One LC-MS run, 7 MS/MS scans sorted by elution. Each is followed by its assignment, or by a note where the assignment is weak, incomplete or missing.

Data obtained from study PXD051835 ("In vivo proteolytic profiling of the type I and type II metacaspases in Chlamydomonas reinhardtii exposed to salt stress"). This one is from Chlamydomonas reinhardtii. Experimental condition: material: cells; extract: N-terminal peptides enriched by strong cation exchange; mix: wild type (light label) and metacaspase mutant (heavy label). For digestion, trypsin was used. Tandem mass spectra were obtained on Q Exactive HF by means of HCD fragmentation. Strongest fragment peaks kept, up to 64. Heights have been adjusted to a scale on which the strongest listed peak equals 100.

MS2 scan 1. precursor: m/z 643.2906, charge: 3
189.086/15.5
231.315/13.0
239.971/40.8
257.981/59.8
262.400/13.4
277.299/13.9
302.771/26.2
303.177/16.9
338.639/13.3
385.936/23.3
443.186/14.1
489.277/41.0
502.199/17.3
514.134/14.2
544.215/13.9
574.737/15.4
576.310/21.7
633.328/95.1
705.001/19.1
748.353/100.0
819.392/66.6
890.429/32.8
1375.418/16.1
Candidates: {"TSGTNTSSSGSAAADGSSVAGR": "highly likely"}
Theoretical neutral mass: 1926.8515 Da
Error: -0.8 ppm
Bond coverage: 8 of 21
Protein match: MATH domain-containing protein (CHLRE_12g494000v5, A0A2K3D1U9)
Species: Chlamydomonas reinhardtii
Precursor neutral mass: 1926.850 Da
Annotation: 189.09 -> b2, 303.18 -> y3, 443.19 -> b5-18, 489.28 -> y5, 576.31 -> y6, 633.33 -> y7, 748.35 -> y8, 819.39 -> y9, 890.43 -> y10

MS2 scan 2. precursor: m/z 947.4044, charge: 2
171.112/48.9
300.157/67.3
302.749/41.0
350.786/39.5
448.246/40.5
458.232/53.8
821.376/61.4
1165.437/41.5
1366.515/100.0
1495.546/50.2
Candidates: {"VAEVEGGSDGGDSGGGDSSVR": "about even"}
Precursor neutral mass: 1892.794 Da
Annotation: 171.11 -> b2, 300.16 -> b3, 448.25 -> y4, 821.38 -> y9

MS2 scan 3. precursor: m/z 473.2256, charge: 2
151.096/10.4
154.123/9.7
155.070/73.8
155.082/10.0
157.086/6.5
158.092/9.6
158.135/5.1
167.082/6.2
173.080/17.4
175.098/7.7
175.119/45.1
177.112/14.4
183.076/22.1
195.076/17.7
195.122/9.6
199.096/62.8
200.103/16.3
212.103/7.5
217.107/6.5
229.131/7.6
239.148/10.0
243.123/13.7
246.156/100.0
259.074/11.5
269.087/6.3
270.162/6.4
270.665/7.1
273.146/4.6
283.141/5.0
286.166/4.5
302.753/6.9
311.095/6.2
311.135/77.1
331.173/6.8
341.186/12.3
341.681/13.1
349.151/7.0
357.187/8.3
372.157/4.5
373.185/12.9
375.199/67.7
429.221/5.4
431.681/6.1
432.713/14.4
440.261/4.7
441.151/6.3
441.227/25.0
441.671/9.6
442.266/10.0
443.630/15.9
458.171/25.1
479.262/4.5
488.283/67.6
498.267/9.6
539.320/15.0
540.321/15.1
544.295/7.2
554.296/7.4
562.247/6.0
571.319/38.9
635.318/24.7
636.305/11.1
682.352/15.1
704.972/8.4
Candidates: {"(pyro)-QAQM(ox)LEAR": "almost certain"}
Theoretical neutral mass: 944.4386 Da
Error: -2.0 ppm
Bond coverage: 6 of 7
Precursor neutral mass: 944.437 Da
Annotation: 155.08 -> a2, 158.09 -> y1-17, 175.12 -> y1, 183.08 -> b2, 200.10 -> int(AQ), 229.13 -> y2-17, 246.16 -> y2, 283.14 -> a3, 311.14 -> b3, 357.19 -> y3-18, 373.19 -> y6-18(2+), 375.20 -> y3, 441.23 -> prec-64(2+), 458.17 -> b4, 488.28 -> y4, 571.32 -> y5-64, 635.32 -> y5

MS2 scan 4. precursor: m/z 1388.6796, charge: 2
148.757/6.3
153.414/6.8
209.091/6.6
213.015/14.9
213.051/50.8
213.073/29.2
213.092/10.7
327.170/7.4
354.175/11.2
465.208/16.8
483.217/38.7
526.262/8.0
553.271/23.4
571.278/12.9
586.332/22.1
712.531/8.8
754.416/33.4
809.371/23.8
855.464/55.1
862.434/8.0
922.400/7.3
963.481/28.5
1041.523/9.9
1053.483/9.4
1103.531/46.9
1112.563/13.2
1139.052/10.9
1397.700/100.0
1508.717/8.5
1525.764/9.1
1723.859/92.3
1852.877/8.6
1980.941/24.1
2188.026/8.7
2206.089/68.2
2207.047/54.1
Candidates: {"SVGGAQAPGAGAEPTQPSTAADTPAPTAAAR": "highly likely"}
Theoretical neutral mass: 2775.3424 Da
Error: +0.8 ppm
Bond coverage: 12 of 30
Protein match: Uncharacterized protein (CHLRE_06g280050v5, A0A2K3DPK1)
Species: Chlamydomonas reinhardtii
Precursor neutral mass: 2775.345 Da
Annotation: 354.18 -> b5-18, 483.22 -> b6-17, 553.27 -> b7-18, 571.28 -> b7, 586.33 -> y6, 754.42 -> y8, 855.46 -> y9, 862.43 -> y18(2+), 1041.52 -> y11, 1053.48 -> b13, 1103.53 -> y24(2+), 1112.56 -> y12, 1139.05 -> y25(2+), 1397.70 -> y15, 1508.72 -> y16-17, 1525.76 -> y16, 1723.86 -> y18, 1852.88 -> y19, 1980.94 -> y21, 2188.03 -> y24-18, 2206.09 -> y24

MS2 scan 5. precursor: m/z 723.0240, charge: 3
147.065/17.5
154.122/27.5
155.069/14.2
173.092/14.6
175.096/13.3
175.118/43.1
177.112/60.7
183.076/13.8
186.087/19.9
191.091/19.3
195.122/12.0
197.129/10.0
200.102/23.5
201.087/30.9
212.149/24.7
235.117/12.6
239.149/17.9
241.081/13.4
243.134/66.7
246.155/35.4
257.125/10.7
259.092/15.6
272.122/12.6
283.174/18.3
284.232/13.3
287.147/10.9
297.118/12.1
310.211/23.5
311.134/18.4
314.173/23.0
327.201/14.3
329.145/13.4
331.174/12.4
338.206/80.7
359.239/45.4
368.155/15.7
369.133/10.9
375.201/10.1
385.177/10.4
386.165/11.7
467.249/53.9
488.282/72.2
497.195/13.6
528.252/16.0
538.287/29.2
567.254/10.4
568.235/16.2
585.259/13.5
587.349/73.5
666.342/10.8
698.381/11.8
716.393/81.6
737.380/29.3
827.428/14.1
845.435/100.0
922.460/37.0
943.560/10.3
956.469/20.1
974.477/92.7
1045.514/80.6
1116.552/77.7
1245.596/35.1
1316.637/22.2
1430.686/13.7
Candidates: {"(pyro)-QLLEAQANAEAAEEEVELAR": "almost certain"}
Theoretical neutral mass: 2166.0441 Da
Error: +2.8 ppm
Bond coverage: 17 of 19
Protein match: Letm1 RBD domain-containing protein (CHLRE_12g538700v5, A8IVB2)
Species: Chlamydomonas reinhardtii
Precursor neutral mass: 2166.050 Da
Annotation: 173.09 -> int(EA-28), 175.12 -> y1, 183.08 -> int(EA-18), 186.09 -> int(AN), 197.13 -> a2, 200.10 -> int(AQ), 201.09 -> int(EA), 241.08 -> int(EE-18), 243.13 -> int(LE), 246.16 -> y2, 257.13 -> int(ANA), 259.09 -> int(EE), 272.12 -> int(AEA), 310.21 -> a3, 311.13 -> int(EAQ-18), 314.17 -> int(LEA), 329.15 -> int(EAQ), 338.21 -> b3, 359.24 -> y3, 386.17 -> int(ANAE), 467.25 -> b4, 488.28 -> y4, 538.29 -> b5, 587.35 -> y5, 666.34 -> b6, 698.38 -> y6-18, 716.39 -> y6, 737.38 -> b7, 827.43 -> y7-18, 845.44 -> y7, 922.46 -> b9, 956.47 -> y8-18, 974.48 -> y8, 1045.51 -> y9, 1116.55 -> y10, 1245.60 -> y11, 1316.64 -> y12, 1430.69 -> y13

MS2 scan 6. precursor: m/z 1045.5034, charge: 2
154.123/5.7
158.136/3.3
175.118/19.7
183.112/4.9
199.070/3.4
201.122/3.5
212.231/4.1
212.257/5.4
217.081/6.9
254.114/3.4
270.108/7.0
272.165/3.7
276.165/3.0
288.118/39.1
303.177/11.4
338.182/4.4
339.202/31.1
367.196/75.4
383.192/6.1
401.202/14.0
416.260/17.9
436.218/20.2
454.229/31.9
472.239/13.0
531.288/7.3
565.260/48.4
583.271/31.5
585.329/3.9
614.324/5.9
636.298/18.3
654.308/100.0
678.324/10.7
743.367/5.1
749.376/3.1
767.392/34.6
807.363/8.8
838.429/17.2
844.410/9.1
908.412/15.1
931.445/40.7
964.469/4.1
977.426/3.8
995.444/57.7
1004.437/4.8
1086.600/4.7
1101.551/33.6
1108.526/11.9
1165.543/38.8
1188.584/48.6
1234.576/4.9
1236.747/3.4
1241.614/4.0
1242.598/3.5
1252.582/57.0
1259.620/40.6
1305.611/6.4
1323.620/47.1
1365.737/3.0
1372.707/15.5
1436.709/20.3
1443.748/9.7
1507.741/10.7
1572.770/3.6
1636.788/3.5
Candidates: {"(pyro)-QAALSEALASGISTEM(ox)DLQR": "almost certain"}
Theoretical neutral mass: 2088.9997 Da
Error: -3.6 ppm
Bond coverage: 17 of 19
Protein match: Intraflagellar transport protein 81 (IFT81, Q68RJ5)
Species: Chlamydomonas reinhardtii
Precursor neutral mass: 2088.992 Da
Annotation: 175.12 -> y1, 183.11 -> int(LS-18), 199.07 -> int(SE-18), 201.12 -> int(LS), 217.08 -> int(SE), 254.11 -> b3, 270.11 -> int(SEA-18), 288.12 -> int(SEA), 303.18 -> y2, 339.20 -> a4, 367.20 -> b4, 401.20 -> int(ALSE), 416.26 -> y3, 436.22 -> b5-18, 454.23 -> b5, 531.29 -> y4, 565.26 -> b6-18, 583.27 -> b6, 614.32 -> y5-64, 636.30 -> b7-18, 654.31 -> b7, 678.32 -> y5, 743.37 -> y6-64, 749.38 -> b8-18, 767.39 -> b8, 807.36 -> y6, 838.43 -> b9, 844.41 -> y7-64, 908.41 -> y7, 931.45 -> y8-64, 964.47 -> b11-18, 977.43 -> y8-18, 995.44 -> y8, 1101.55 -> y10-64, 1108.53 -> y9, 1165.54 -> y10, 1188.58 -> y11-64, 1234.58 -> y11-18, 1252.58 -> y11, 1259.62 -> y12-64, 1305.61 -> y12-18, 1323.62 -> y12, 1372.71 -> y13-64, 1436.71 -> y13, 1443.75 -> y14-64, 1507.74 -> y14, 1636.79 -> y15

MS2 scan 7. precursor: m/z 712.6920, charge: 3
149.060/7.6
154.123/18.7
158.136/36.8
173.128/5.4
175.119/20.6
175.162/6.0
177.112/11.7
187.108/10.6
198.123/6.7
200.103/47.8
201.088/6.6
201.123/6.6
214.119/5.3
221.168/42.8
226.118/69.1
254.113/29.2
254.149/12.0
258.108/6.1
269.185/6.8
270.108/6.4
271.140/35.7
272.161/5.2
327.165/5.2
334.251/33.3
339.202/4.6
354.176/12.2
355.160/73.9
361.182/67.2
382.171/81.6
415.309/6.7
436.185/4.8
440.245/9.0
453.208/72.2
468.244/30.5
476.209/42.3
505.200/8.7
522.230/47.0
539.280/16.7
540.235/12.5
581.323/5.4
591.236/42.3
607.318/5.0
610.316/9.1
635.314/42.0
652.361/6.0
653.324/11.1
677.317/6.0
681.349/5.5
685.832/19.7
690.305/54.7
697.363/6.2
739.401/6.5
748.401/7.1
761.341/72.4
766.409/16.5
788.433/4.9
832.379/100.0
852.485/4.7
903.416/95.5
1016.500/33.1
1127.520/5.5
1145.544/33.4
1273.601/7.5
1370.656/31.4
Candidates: {"(pyro)-QAAQASLLPQELAAAVDDGER": "almost certain"}
Theoretical neutral mass: 2135.0495 Da
Error: +2.2 ppm
Bond coverage: 17 of 20
Protein match: Importin N-terminal domain-containing protein (CHLRE_02g097250v5, A0A2K3E212)
Species: Chlamydomonas reinhardtii
Precursor neutral mass: 2135.054 Da
Annotation: 173.13 -> int(SL-28), 175.12 -> y1, 200.10 -> int(AQ), 201.12 -> int(SL), 214.12 -> int(AAA), 226.12 -> a3, 254.11 -> b3, 254.15 -> int(ASL-18), 258.11 -> int(QE), 271.14 -> int(AAQ), 272.16 -> int(ASL), 339.20 -> int(LPQ), 354.18 -> a4, 355.16 -> int(PQE), 361.18 -> y3, 382.17 -> b4, 436.19 -> b5-17, 453.21 -> b5, 468.24 -> int(LPQE), 476.21 -> y4, 522.23 -> b6-18, 539.28 -> int(PQELA), 540.24 -> b6, 591.24 -> y5, 610.32 -> int(PQELAA), 635.31 -> b7-18, 653.32 -> b7, 677.32 -> y13-17(2+), 685.83 -> y13(2+), 690.31 -> y6, 748.40 -> b8-18, 761.34 -> y7, 766.41 -> b8, 832.38 -> y8, 903.42 -> y9, 1016.50 -> y10, 1145.54 -> y11, 1273.60 -> y12, 1370.66 -> y13